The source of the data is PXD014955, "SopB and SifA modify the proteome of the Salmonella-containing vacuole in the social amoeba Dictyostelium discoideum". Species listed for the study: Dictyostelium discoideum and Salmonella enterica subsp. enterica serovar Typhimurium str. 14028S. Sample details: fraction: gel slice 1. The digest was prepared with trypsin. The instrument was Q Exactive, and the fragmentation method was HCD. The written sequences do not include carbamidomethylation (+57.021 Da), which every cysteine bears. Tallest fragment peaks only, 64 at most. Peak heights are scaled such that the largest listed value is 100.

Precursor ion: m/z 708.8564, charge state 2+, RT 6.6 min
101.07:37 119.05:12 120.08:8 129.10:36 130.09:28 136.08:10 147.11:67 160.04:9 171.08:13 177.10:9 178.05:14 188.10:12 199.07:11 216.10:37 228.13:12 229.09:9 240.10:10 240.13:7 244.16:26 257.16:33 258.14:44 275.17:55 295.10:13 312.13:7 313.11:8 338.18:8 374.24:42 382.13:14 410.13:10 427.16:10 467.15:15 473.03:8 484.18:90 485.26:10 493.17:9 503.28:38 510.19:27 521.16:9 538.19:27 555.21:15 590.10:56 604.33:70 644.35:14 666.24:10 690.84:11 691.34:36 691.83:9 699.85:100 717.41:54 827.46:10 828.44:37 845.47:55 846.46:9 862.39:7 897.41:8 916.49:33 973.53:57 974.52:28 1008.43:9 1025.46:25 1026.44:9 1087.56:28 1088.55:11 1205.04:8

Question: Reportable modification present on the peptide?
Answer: None.

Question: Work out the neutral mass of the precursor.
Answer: Neutral mass: 1415.698 Da; formula: (m/z − 1.00728) × 2.

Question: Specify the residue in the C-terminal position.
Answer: The residue is lysine (K).

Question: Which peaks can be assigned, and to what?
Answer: y1+ = 147.11 | y2+ = 275.17 | y3+ = 374.24 | y4+ = 503.28 | y5+ = 604.33 | y6+ = 717.41 | y7+ = 845.47 | y9+ = 973.53 | b2+ = 216.10 | y1-H2O+ = 129.10 | y1-NH3+ = 130.09 | y2-H2O+ = 257.16 | y2-NH3+ = 258.14 | y7-H2O+ = 827.46 | y7-NH3+ = 828.44 | b2-NH3+ = 199.07 | b3-H2O+ = 312.13 | b3-NH3+ = 313.11 | b4-NH3+ = 427.16 | b5-NH3+ = 484.18 | b6-NH3+ = 555.21 | b10-H2O+ = 1025.46 | b10-NH3+ = 1026.44 | a1+ = 101.07 | a2+ = 188.10 | parent-H2O++ = 699.85 | int(VQ) = 228.13 | int(NN) = 229.09

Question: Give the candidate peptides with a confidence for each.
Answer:
1) QSNNGAQLTEVQK (prob. 99%)

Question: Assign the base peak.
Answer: m/z 699.85 is labelled parent-H2O++, which refers to the whole peptide after loss of water.

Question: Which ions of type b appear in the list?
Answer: b2.

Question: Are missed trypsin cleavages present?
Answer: No missed sites.

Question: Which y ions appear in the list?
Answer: y1, y2, y3, y4, y5, y6, y7 and y9.